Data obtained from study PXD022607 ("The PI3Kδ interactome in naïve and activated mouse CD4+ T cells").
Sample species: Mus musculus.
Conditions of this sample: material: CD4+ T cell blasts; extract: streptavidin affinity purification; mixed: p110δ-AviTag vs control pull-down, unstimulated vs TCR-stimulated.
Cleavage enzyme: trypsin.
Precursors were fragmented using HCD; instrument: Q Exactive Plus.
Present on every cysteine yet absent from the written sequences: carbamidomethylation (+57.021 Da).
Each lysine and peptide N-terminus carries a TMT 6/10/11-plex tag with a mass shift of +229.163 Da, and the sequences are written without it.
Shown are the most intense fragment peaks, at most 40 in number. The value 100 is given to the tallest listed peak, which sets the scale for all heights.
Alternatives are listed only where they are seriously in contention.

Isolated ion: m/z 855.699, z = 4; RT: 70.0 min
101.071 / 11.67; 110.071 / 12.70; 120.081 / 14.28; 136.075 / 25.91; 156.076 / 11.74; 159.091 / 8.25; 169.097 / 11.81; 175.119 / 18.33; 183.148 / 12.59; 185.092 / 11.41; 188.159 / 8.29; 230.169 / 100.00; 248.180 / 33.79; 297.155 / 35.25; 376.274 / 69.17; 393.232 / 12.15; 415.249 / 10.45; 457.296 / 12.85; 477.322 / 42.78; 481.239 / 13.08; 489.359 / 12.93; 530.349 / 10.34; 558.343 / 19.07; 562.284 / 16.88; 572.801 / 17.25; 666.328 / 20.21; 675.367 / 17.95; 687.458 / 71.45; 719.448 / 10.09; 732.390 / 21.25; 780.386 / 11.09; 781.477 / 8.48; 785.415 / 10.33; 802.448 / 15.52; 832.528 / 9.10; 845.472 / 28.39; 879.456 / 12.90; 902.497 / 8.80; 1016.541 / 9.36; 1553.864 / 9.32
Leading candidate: M(ox)GQLGLGNQTDAVPSPAQIM(ox)YNGQPITK, fairly confident
PTMs: oxidation on M1 and oxidation on M20
Chemical formula: C142[13C]8H245N37[15N]2O47S2
Calculated mass: 3418.7631 Da
Share of listed intensity explained: 59%
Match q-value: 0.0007
From protein: Protein RCC2 (Rcc2, Q8BK67)
Position in protein: 229-256
Organism: Mus musculus
Precursor neutral mass: 3418.767 Da
Order taken from the database: M1-Q3, Q9-Q24, P25-I26
What each peak is: 376.274 y1, 477.322 y2, 687.458 y4, 562.284 b3, 675.367 b4, 732.390 b5, 845.472 b6, 902.497 b7, 1016.541 b8, 781.477 b6-CH4SO, 297.155 int(PAQ), 481.239 int(PSPAQ), 101.071 imm(Q), 136.075 imm(Y), 230.169 whole tag